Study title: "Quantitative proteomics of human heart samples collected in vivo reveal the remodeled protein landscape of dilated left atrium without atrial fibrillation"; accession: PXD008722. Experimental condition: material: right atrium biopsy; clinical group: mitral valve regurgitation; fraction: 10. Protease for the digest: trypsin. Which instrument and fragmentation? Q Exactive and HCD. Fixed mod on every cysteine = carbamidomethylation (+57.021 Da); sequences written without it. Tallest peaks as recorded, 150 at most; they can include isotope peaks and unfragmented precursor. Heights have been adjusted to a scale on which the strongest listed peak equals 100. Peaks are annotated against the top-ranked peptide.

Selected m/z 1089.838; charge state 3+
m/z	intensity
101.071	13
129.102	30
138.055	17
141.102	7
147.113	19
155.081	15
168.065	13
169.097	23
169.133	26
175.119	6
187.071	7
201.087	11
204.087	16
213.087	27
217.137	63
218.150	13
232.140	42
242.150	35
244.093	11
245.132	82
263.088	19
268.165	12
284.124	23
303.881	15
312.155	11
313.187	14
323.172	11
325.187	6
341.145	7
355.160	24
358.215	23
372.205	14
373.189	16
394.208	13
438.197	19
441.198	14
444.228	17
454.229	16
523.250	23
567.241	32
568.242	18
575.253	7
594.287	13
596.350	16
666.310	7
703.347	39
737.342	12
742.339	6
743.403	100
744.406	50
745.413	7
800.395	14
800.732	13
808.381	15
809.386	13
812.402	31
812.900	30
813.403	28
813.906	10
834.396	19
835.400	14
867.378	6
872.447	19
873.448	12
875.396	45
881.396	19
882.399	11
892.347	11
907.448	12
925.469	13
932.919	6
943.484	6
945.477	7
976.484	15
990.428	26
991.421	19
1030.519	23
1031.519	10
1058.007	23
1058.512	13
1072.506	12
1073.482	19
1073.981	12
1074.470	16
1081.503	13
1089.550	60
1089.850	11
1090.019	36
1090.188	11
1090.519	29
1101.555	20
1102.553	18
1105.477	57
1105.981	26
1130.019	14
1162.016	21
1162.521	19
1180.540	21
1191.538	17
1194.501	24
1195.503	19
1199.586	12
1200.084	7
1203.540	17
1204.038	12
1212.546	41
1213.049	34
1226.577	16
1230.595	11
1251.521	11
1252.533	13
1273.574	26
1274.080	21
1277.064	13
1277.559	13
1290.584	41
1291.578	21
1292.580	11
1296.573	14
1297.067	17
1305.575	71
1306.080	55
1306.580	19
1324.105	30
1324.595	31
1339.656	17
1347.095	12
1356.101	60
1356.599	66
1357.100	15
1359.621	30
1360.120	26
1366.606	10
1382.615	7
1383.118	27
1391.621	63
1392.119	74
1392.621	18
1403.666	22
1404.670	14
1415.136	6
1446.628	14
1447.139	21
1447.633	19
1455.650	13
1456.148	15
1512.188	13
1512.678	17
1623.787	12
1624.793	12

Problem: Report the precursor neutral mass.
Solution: From (m/z − 1.00728) × 3 we get 3266.492 Da.

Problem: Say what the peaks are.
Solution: 175.12: y1; 232.14: y2; 575.25: y5; 703.35: y6; 875.40: y8; 438.20: y8++; 990.43: y9; 932.92: y16++; 1105.48: y19++; 1162.02: y20++; 1212.55: y21++; 1277.06: y22++; 1305.58: y23++; 1356.10: y24++; 1391.62: y25++; 1455.65: y26++; 1512.19: y27++; 245.13: b2; 358.22: b3; 945.48: b9; 1403.67: b13; 1073.48: y19-CH4SO++; 1130.02: y20-CH4SO++; 1180.54: y21-CH4SO++; 1203.54: y21-H2O++; 1273.57: y23-CH4SO++; 1296.57: y23-H2O++; 1324.11: y24-CH4SO++; 1347.10: y24-H2O++; 1359.62: y25-CH4SO++; 1382.62: y25-H2O++; 217.14: a2; 313.19: int(LQA); 373.19: int(MLQ); 444.23: int(MLQA); 101.07: imm(Q); 1073.98: y19-CH4SO++ isotope; 1105.98: y19++ isotope; 1162.52: y20++ isotope; 1204.04: y21-H2O++ isotope; 1213.05: y21++ isotope; 1274.08: y23-CH4SO++ isotope; 1277.56: y22++ isotope; 1297.07: y23-H2O++ isotope; 1306.08: y23++ isotope; 1306.58: y23++ 2nd isotope; 1356.60: y24++ isotope; 1357.10: y24++ 2nd isotope; 1360.12: y25-CH4SO++ isotope; 1392.12: y25++ isotope; 1392.62: y25++ 2nd isotope; 1404.67: b13 isotope; 1456.15: y26++ isotope; 1512.68: y27++ isotope

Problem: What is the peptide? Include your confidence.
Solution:
* IMLQATGETITEDDIEELM[Oxidation]KDGDKNNDGR (99%)

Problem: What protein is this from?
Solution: Troponin C, slow skeletal and cardiac muscles (TNNC1, P63316), residues 119 to 147.

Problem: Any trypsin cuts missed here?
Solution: Yes: after K20 and K24 (2 in all).